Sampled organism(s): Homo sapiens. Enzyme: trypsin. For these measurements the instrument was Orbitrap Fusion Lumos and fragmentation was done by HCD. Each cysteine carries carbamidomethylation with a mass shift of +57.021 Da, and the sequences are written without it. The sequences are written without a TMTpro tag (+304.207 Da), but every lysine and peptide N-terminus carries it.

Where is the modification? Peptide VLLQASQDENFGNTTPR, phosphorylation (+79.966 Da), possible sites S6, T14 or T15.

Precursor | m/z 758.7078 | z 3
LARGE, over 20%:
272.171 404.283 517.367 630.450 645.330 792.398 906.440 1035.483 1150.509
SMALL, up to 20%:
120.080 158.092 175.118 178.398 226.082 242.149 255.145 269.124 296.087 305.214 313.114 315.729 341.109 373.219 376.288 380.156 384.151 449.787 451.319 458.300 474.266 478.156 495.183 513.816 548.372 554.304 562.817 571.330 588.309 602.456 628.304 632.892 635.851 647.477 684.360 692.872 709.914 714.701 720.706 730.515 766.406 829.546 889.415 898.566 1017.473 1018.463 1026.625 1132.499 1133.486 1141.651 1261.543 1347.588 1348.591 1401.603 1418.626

S6 is the modified position, so the peptide reads VLLQAS[+79.9663]QDENFGNTTPR. Ion(s) y6 at 645.330, y7 at 792.398 and y8 at 906.440: match for S6, no match for T14. The evidence from y6 at 645.330, y7 at 792.398 and y8 at 906.440 fits S6 and not T15.

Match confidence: confident
Interpreted peaks: 120.080 imm(F), 158.092 y1-NH3, 175.118 y1, 242.149 int(LQ), 255.145 y2-NH3, 272.171 y2, 305.214 whole tag, 373.219 y3, 376.288 a1, 404.283 b1, 474.266 y4, 517.367 b2, 588.309 y5, 602.456 a3, 628.304 y6-NH3, 630.450 b3, 645.330 y6, 792.398 y7, 829.546 b5, 889.415 y8-NH3, 898.566 b6-H3PO4, 906.440 y8, 1017.473 y9-H2O, 1018.463 y9-NH3, 1026.625 b7-H3PO4, 1035.483 y9, 1132.499 y10-H2O, 1133.486 y10-NH3, 1141.651 b8-H3PO4, 1150.509 y10, 1261.543 y11-NH3, 1347.588 y12-H3PO4, 1348.591 y12-H3PO4 iso1, 1418.626 y13-H3PO4